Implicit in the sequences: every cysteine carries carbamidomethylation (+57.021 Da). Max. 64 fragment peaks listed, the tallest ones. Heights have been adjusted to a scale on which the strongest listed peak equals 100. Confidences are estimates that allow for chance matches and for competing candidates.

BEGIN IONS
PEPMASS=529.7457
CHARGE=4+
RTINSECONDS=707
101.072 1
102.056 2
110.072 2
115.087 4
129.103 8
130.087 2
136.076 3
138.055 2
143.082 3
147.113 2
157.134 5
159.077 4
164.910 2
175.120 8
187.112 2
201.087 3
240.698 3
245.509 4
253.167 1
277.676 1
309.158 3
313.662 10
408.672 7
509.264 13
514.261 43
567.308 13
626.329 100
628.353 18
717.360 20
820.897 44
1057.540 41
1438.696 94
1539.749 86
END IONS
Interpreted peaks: [(101.072, "immonium Q"), (102.056, "immonium E"), (115.087, "a2"), (136.076, "immonium Y"), (143.082, "b2"), (175.120, "y1"), (820.897, "y13(2+)"), (1438.696, "y11"), (1539.749, "y12")]
Peptide: AAM[Oxidation]DATTSDYDREKLQER
Confidence: 90%
Modifications: oxidation on M3 | Error: -0.1 ppm | Share of listed intensity explained: 44% | Bond coverage: 5 of 17 | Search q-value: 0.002 | Taxon: Chlamydomonas reinhardtii | Order taken from the database: M3-A5, S8-E17

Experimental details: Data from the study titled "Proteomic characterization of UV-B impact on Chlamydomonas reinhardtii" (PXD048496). Sample source (organism): Chlamydomonas reinhardtii. Experimental condition: material: cells, membrane-enriched pellet; treatment: UV-B; time: 16 h; medium: High Salt Medium. Proteolytic enzyme: trypsin. The measurements were made on Q Exactive HF.